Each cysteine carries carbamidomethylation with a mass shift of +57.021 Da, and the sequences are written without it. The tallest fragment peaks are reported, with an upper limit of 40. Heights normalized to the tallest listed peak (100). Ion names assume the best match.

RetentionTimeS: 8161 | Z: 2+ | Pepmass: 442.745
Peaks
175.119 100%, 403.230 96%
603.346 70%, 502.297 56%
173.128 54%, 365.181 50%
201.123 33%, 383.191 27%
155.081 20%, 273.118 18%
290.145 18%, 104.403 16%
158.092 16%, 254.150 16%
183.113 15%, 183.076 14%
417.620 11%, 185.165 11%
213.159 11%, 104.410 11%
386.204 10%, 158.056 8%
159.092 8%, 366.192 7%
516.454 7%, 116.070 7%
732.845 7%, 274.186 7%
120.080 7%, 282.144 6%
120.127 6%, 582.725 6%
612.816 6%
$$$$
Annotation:
m/z 175.119: y_1 +R
m/z 290.145: y_2 +D
m/z 403.230: y_3 +L
m/z 502.297: y_4 +V
m/z 603.346: y_5 +T
m/z 183.076: b_2 +(-17.03)-QA
m/z 282.144: b_3 +V
m/z 383.191: b_4 +T
m/z 158.092: y_1-NH3
m/z 273.118: y_2-NH3
m/z 386.204: y_3-NH3
m/z 365.181: b_4-H2O
m/z 155.081: a_2
m/z 254.150: a_3
m/z 173.128: int. VT-CO
m/z 183.113: int. VT-H2O
m/z 185.165: int. VL-CO
m/z 201.123: int. VT
m/z 213.159: int. VL
Peptide matches:
#1 (-17.03)-QAVTVLDR - 99%
Molecular formula: C38H65N11O13
Cleavages seen: 6 of 7
Protein: Beta-ketoacyl-[acyl-carrier-protein] synthase III (fabH, Q7WD20)
Position in protein: 227-234
Residues the ladder does not order: Q1-A2

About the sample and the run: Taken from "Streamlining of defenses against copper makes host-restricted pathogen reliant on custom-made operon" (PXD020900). The analysed material came from Bordetella bronchiseptica. Digested with trypsin. Mass spectrometer used: Q Exactive.